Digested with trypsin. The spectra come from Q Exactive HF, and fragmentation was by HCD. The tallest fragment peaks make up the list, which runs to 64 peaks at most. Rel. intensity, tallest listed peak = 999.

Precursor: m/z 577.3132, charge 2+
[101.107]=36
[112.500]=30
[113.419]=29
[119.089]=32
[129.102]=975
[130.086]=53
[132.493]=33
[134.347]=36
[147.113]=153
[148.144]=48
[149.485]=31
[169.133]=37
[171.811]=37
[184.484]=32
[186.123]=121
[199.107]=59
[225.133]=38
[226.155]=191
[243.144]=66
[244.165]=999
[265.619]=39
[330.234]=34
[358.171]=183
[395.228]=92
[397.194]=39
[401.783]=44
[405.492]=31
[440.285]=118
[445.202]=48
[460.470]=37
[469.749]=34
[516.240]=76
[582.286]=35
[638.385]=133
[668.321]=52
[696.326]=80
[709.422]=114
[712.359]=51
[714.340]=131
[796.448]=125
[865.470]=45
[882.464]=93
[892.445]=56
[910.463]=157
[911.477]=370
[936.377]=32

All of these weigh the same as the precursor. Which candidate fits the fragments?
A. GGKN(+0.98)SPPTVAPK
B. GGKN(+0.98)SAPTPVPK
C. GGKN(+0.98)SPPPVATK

Choose B, GGKN(+0.98)SAPTPVPK. How many b and y ions does each candidate match? 9 for A, 13 for B and 7 for C.

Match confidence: 99%
Fragment matches:
| m/z | ion |
|---|---|
| 244.17 | y2 |
| 129.10 | y1-H2O |
| 911.48 | y9 |
| 226.16 | y2-H2O |
| 358.17 | b4 |
| 910.46 | b10 |
| 147.11 | y1 |
| 638.39 | y6 |
| 714.34 | b8 |
| 796.45 | y8 |
| 186.12 | int. GK |
| 440.29 | y4 |
| 709.42 | y7 |
| 882.46 | a10 |
| 395.23 | int. PTPV |
| 696.33 | b8-H2O |
| 516.24 | b6 |
| 243.14 | b3 |
| 199.11 | int. PT |
| 892.45 | b10-H2O |
| 130.09 | y1-NH3 |
| 445.20 | b5 |
| 397.19 | b9-H2O²⁺ |
| 225.13 | b3-H2O |
| 101.11 | imm K |